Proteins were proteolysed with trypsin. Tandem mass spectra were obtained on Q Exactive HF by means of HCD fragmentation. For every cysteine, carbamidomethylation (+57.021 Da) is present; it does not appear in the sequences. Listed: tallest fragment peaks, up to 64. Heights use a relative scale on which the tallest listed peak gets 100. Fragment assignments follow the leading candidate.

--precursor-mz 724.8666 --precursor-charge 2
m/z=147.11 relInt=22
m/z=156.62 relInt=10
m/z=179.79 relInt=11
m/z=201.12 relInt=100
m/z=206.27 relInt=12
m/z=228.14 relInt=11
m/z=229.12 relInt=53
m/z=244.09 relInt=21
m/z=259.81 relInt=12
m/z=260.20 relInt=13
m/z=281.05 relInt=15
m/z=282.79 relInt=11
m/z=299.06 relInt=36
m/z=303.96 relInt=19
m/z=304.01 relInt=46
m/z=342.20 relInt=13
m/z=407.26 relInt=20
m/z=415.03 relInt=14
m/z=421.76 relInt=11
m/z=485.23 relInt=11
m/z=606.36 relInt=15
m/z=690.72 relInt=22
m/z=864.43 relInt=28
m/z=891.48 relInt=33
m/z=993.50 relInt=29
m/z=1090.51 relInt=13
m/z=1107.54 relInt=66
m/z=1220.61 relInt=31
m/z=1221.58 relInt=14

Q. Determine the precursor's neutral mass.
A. 1447.719 Da [(m/z − 1.00728) × 2].

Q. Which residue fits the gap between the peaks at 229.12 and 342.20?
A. Gap of 113.08 observed, consistent with residue mass 113.08 for leucine or isoleucine (L/I).

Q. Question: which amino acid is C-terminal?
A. Lysine (K).

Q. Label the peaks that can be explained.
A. y(1) +K (147.11), y(2) +L (260.20), y(3) +F (407.26), y(5) +AQ (606.36), y(7) +EE (864.43), y(8) +E (993.50), y(9) +N (1107.54), y(10) +I (1220.61), b(2) +DI (229.12), b(3) +I (342.20), y(9)-NH3 (1090.51), a(2) (201.12), internal IN (228.14), internal NE (244.09)

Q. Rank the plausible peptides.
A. DIINEEEAQFLK, confident

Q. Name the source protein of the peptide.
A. Alanine--tRNA ligase (aars1, Q1LVL3), residues 398 to 409; it is shared, with other genes numbering 1.

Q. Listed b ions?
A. b2 and b3.